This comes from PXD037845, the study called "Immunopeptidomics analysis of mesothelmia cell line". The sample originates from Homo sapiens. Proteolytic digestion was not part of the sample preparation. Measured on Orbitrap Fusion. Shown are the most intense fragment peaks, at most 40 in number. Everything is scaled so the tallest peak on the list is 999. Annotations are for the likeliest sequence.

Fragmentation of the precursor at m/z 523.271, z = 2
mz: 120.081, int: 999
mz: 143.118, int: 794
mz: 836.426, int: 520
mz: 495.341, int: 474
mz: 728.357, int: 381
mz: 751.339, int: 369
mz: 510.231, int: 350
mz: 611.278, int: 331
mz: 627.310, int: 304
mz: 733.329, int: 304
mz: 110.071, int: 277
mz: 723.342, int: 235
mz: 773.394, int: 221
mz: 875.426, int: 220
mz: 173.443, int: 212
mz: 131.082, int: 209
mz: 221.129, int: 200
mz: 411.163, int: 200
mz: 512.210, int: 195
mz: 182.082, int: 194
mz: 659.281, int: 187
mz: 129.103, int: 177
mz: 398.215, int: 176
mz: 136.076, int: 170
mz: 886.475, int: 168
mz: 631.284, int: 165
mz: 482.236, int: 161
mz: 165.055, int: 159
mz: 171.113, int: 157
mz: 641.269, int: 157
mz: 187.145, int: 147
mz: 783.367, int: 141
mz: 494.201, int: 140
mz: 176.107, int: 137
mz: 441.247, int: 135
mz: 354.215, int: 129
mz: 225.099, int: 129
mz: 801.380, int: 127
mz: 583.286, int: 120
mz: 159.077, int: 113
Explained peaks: 120.081 (F immonium); 143.118 (a2+); 728.357 (y7+); 627.310 (y6+); 110.071 (H immonium); 875.426 (y8+); 411.163 (int GESH); 171.113 (b2+); 441.247 (y4+); 354.215 (y3+)
Hits: {"GIFTGESHVV": 0.99}
Matched intensity: 36%
Cleavages seen: 5 of 9
From protein: BBSome complex member BBS2 (BBS2, Q9BXC9)
Position in protein: 421-430
Species: Homo sapiens
Measured neutral mass: 1044.527 Da
Order not fixed by the main ion series: G1-I2, G5-E6, H8-V10